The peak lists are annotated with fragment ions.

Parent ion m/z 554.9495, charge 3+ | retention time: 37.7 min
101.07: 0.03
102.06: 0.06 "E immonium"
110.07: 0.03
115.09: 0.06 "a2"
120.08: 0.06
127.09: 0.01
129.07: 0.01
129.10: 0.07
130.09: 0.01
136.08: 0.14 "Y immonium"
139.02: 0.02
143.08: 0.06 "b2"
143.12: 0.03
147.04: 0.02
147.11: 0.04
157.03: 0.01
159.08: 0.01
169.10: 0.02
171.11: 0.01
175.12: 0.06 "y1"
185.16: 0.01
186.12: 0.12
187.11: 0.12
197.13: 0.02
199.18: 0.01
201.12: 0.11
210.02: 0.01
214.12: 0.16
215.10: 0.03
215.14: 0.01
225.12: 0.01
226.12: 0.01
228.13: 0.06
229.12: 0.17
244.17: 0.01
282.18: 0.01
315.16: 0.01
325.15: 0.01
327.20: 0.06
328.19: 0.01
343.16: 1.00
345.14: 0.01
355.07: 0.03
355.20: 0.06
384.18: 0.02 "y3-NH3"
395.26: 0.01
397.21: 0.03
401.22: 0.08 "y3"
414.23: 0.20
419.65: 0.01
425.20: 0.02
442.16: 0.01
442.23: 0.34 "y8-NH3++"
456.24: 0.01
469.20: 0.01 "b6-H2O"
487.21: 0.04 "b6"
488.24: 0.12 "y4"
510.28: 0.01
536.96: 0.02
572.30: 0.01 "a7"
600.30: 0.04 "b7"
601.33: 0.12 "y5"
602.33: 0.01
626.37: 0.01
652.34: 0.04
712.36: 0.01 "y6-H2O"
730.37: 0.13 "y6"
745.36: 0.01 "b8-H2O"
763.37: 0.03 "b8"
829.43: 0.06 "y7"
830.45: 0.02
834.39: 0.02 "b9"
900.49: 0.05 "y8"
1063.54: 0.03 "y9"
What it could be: {"AAGATDIYAVELSPER": "99%"}
Modifications: none
Mass error: +0.4 ppm
Explained intensity: 34%
Backbone bonds with an ion: 10 of 15
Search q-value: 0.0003
Protein: (R,R)-butanediol dehydrogenase (bdhA, O34788)
Taxon: Bacillus subtilis
Order not shown by the fragments: G3-D6, P14-E15

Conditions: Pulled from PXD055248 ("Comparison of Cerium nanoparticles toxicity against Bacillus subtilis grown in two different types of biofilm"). Sample origin: Bacillus subtilis. Recorded for this sample: strain: NCIB3610. Proteolysis: trypsin. Acquisition instrument: Q Exactive.